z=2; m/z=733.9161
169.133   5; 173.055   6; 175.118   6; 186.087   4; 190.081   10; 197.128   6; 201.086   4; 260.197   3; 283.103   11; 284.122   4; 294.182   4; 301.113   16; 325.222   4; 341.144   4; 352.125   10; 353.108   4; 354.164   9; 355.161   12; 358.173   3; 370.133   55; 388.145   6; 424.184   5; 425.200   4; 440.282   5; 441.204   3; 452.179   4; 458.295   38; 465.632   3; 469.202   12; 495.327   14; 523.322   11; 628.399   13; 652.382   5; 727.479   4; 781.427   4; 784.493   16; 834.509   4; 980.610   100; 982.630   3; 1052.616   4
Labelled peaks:
* 169.133 = internal VP-CO
* 173.055 = b_2
* 186.087 = internal GQ
* 197.128 = internal VP
* 260.197 = y_2
* 283.103 = b_3-H2O
* 301.113 = b_3
* 370.133 = b_4-H2O
* 388.145 = b_4
* 440.282 = y_4-H2O
* 458.295 = y_4
* 469.202 = b_5-H2O
* 523.322 = internal PVGVGL
* 628.399 = y_6
* 727.479 = y_7
* 784.493 = y_8
* 980.610 = y_10
Peptide: DGQSVPVGVGLPTIK
Match probability: 99%
Next best: none
Molecular formula: C65H111N17O21 | Calculated mass: 1465.8140 Da | Backbone bonds with an ion: 9 of 14 | Observed mass: 1465.818 Da

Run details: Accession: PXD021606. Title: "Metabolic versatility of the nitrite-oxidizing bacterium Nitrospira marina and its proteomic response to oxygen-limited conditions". The sample originates from Nitrospira marina Nb-295. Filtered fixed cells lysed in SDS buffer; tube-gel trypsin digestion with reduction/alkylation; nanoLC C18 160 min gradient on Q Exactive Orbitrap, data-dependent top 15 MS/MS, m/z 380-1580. The sample: strain: Nb-295; material: cells. Digestion was done with trypsin. Measured on Q Exactive.